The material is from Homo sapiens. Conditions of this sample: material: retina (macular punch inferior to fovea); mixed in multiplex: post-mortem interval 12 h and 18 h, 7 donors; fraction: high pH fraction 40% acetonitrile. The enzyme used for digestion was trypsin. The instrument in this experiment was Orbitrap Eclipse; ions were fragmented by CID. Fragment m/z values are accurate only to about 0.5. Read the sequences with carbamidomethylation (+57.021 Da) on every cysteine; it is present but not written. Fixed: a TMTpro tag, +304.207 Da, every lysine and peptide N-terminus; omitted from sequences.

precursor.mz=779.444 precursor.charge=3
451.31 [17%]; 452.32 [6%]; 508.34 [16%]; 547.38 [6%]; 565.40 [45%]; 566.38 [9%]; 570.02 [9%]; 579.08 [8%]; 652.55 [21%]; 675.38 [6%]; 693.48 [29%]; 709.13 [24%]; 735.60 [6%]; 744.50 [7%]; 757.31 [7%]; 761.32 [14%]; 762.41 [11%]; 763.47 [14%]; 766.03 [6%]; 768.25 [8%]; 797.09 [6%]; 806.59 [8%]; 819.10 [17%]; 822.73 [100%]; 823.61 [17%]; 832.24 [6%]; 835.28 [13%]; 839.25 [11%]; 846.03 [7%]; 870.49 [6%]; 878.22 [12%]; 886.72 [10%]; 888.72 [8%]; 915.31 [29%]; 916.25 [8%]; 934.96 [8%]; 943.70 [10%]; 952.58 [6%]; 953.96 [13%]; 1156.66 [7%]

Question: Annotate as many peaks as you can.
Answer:
y1	451.31
y2	508.34
y3	565.40
y4	693.48
y5	806.59
b7	1156.66
b7^2	579.08
b8^2	652.55
b9^2	709.13
b10^2	766.03
b11^2	822.73
b13^2	915.31
b14^2	943.70
y4-18	675.38
b7-18^2	570.02
a4	763.47
b12^2 or y13-18^2	886.72
y1 iso1	452.32
y3 iso1	566.38

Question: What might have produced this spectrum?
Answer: IEPFTTYFLNLQGGK, near certain, 99%

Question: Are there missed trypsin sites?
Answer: Zero.

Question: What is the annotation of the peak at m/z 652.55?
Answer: The ion b8^2 gives the peak at m/z 652.55; it corresponds to the first 8 residues (IEPFTTYF), charge 2+.

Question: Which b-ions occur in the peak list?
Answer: b7, b8, b9, b10, b11, b13 and b14.